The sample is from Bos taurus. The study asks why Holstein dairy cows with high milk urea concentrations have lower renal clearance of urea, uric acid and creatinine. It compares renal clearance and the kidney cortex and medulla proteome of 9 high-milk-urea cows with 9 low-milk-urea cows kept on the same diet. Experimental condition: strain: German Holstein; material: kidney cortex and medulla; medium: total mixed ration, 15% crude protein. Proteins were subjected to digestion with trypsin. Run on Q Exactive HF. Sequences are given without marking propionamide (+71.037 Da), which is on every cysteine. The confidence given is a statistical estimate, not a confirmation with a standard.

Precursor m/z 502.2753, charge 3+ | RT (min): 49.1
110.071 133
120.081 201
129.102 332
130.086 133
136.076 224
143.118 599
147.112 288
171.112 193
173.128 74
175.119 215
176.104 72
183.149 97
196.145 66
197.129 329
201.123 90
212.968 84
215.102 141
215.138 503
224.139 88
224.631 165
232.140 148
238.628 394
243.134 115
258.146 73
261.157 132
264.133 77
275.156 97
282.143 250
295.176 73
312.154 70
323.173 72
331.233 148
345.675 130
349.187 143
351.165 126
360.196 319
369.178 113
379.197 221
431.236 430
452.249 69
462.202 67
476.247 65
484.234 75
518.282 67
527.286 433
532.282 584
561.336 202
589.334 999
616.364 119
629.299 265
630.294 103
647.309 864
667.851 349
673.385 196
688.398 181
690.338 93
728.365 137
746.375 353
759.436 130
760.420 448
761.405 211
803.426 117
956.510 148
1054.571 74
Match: GLPPSPPIVDTAQGR
How sure: 99%
Mass error: -0.3 ppm | Intensity explained: 52% | Bond coverage: 10 of 14 | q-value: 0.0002 | Protein match: Carboxylic ester hydrolase (BREH1, F6RL89) | Organism: Bos taurus | Neutral mass: 1503.804 Da | Cleavage: one end was not made by the enzyme | Order not shown by the fragments: G1-L2, P3-S5, P7-I8
Peak annotations:
* 143.118 = a2
* 171.112 = b2
* 175.119 = y1
* 215.102 = VD internal
* 232.140 = y2
* 264.133 = PPS-H2O internal
* 282.143 = PPS internal
* 360.196 = y3
* 379.197 = PPSP internal
* 431.236 = y4
* 452.249 = b5
* 476.247 = PPSPP internal
* 518.282 = y10-H2O++
* 527.286 = y10++
* 532.282 = y5
* 589.334 = PPSPPI internal
* 629.299 = y6-H2O
* 647.309 = y6
* 667.851 = y13++
* 728.365 = y7-H2O
* 746.375 = y7
* 759.436 = b8
* 956.510 = y9